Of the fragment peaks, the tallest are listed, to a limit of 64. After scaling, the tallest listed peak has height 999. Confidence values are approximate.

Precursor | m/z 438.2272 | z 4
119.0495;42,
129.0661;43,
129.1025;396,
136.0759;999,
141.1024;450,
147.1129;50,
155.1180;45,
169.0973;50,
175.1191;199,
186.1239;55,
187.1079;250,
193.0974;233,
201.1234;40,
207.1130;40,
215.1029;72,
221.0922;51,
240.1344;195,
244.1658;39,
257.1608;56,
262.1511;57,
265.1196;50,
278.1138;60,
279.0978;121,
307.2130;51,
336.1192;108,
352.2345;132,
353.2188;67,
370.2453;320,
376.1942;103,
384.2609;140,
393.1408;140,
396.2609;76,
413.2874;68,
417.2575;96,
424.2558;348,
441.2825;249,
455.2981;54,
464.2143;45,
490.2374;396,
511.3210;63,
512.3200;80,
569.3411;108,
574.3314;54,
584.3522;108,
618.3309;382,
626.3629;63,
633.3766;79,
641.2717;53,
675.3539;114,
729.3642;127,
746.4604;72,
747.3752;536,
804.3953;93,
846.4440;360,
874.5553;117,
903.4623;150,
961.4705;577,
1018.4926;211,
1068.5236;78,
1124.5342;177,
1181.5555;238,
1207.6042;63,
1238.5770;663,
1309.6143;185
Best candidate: (+57.02)-KALAAGGYDVEKNNSR
Est. probability: 0.70
Close rivals: K(+57.02)ALAAGGYDVEKNNSR (0.20)
Interpreted peaks (best match): 175.1191 -> y1, 262.1511 -> y2, 376.1942 -> y3, 490.2374 -> y4, 618.3309 -> y5, 747.3752 -> y6, 846.4440 -> y7, 961.4705 -> y8, 1124.5342 -> y9, 1181.5555 -> y10, 1238.5770 -> y11, 1309.6143 -> y12, 186.1239 -> b1, 257.1608 -> b2, 370.2453 -> b3, 441.2825 -> b4, 512.3200 -> b5, 569.3411 -> b6, 626.3629 -> b7, 729.3642 -> y6-H2O, 240.1344 -> b2-NH3, 352.2345 -> b3-H2O, 353.2188 -> b3-NH3, 424.2558 -> b4-NH3, 413.2874 -> a4, 129.0661 -> int. AG, 187.1079 -> int. DV-CO, 193.0974 -> int. GY-CO, 215.1029 -> int. DV, 221.0922 -> int. GY, 278.1138 -> int. GGY, 279.0978 -> int. YD, 336.1192 -> int. GYD, 393.1408 -> int. GGYD, 136.0759 -> imm Y

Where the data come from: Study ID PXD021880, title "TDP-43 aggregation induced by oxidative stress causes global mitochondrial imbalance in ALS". Source species: Mus musculus. The proteins underwent trypsin digestion. Instrument = Q Exactive HF. The software merged each recognised isotope cluster into one peak at charge 1.